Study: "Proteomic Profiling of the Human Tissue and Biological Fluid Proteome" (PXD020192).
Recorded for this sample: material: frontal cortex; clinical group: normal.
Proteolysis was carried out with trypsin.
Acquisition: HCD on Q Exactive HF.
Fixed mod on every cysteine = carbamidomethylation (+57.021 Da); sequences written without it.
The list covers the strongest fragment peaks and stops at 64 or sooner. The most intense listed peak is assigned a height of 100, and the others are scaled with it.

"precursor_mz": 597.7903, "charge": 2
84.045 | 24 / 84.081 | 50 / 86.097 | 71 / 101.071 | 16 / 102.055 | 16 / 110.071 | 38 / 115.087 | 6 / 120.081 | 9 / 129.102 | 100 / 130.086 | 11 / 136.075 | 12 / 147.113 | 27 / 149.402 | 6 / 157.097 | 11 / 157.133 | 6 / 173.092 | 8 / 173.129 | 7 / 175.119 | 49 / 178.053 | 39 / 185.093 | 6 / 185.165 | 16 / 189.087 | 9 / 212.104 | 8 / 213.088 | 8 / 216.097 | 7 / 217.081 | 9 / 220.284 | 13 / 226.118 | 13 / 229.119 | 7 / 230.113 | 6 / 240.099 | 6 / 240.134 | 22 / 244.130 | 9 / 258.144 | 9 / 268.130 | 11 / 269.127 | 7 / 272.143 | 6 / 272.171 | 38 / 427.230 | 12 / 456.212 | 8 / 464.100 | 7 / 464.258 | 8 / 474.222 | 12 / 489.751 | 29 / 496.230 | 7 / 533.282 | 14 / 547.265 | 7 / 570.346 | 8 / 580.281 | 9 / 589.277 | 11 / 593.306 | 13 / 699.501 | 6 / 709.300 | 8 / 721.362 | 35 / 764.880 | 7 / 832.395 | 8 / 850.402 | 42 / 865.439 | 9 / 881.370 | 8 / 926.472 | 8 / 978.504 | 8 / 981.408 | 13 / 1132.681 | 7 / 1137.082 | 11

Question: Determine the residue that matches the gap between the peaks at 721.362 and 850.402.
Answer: The separation is 129.040, consistent with glutamate (E) at residue mass 129.043.

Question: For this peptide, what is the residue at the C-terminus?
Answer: It is arginine (R).

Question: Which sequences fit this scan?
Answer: TDKEQEFAAR
Assignment confidence: 99%

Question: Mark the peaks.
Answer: 84.045 immonium E-H2O | 84.081 immonium K-NH3 | 101.071 immonium Q | 102.055 immonium E | 120.081 immonium F | 175.119 y1 | 189.087 a2 | 217.081 b2 | 456.212 b4-H2O | 464.258 y4 | 474.222 b4 | 489.751 y8++ | 547.265 y9++ | 589.277 precursor-NH3++ | 593.306 y5 | 721.362 y6 | 832.395 y7-H2O | 850.402 y7 | 978.504 y8